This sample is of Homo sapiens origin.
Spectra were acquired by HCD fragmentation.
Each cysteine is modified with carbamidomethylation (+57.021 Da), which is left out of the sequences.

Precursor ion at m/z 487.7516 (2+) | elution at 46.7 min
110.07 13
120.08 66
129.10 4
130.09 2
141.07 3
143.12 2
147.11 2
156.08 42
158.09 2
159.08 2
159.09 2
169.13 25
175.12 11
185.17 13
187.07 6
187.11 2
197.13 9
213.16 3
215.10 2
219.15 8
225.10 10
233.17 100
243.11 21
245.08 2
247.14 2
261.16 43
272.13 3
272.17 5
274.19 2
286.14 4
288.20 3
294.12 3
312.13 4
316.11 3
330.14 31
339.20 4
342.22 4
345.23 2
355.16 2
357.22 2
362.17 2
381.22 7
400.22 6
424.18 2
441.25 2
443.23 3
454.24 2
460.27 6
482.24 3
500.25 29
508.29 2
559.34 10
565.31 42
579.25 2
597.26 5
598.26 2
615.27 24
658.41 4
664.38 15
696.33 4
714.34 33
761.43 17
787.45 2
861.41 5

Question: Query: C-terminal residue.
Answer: Histidine, i.e. H.

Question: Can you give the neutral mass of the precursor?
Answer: 973.489 Da = 2 × (m/z − 1.00728).

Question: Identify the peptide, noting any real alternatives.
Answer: LFVDGISSH (confident, 99%)

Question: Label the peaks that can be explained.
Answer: 233.17: a2; 120.08: Imm-F; 261.16: b2; 156.08: y1; 714.34: y7; 330.14: y3; 500.25: y5; 615.27: y6; 243.11: y2; 110.07: Imm-H; 225.10: y2-H2O; 219.15: int(FV-CO); 597.26: y6-H2O; 861.41: y8; 696.33: y7-H2O; 342.22: b3-H2O; 312.13: y3-H2O; 286.14: int(DGI); 443.23: y4; 482.24: y5-H2O; 272.13: int(VDG); 187.11: int(VD-CO); 247.14: int(FV); 215.10: int(VD); 362.17: int(FVD)

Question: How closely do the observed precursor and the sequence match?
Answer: The mass error is +1.8 ppm, as the calculated m/z is 487.7507.